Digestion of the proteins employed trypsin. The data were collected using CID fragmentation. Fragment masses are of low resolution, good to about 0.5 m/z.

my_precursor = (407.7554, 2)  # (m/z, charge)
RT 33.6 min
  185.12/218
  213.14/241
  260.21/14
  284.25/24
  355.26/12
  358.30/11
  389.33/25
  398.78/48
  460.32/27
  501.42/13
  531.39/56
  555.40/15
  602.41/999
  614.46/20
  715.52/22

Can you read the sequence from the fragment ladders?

The precursor has m/z 407.7554 and charge 2+, which gives a neutral mass of 813.496 Da.

y-ion series, C-terminus onward, starting at 19.018 (water plus a proton):
y2 260.21: +241.19 = a gap (could be K/Q + L/I, in either order)
y3 389.33: +129.12 = E
y4 460.32: +70.99 = A
y5 531.39: +71.07 = A
y6 602.41: +71.02 = A
y7 715.52: +113.11 = L/I
The whole peptide (MH+) lies 98.98 above the last y ion, matching V

b-ion ladder, read starting at the N-terminus, from a single proton (1.007):
b2 213.14: +212.13 = a gap (could be D + P, or L/I + V, in either order)
b3 284.25: +71.11 = A
b4 355.26: +71.01 = A
b6 555.40: +200.14 = a gap (could be A + E, or L/I + S, or T + V, in either order)
Taking water and the last b ion from MH+ leaves 241.09 = a gap (could be K/Q + L/I, in either order)

What the steps support is VLAAAE[gap 241.19]; they leave the rest open. Read L as L or I.

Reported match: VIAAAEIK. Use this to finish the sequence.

241.19 = IK (calculated 241.179)
Calculated mass 813.496 Da; observed 813.496 Da.

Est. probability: 99%
Identified fragments: a2 185.12; b2 213.14; y2 260.21; b3 284.25; b4 355.26; y3 389.33; p-H2O(2+) 398.78; y4 460.32; y5 531.39; b6 555.40; y6 602.41; y7 715.52